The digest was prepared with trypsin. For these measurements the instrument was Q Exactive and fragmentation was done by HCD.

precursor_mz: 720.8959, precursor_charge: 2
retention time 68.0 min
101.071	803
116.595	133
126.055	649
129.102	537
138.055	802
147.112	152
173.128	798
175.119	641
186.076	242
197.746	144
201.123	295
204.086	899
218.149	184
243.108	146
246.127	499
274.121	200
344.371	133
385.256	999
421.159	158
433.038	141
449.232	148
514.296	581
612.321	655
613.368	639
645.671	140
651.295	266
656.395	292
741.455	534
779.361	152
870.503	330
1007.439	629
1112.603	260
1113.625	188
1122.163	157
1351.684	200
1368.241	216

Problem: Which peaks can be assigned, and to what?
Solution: y1 +R at 175.119, y3 +PL at 385.256, y4 +E at 514.296, y5 +V at 613.368, y6 +K at 741.455, y7 +E at 870.503, y9 +NQ at 1112.603, b2 +SL at 201.123, y10-NH3²⁺ at 612.321, a2 at 173.128, int. QN at 243.108, imm. Q at 101.071

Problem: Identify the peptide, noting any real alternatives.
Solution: SLQNQEKVEPLR
ID confidence: firm

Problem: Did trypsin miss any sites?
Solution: missed=1; after K7.

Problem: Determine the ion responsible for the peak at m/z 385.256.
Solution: Ion y3 is the peak at m/z 385.256: the last 3 residues (PLR), charge 1+.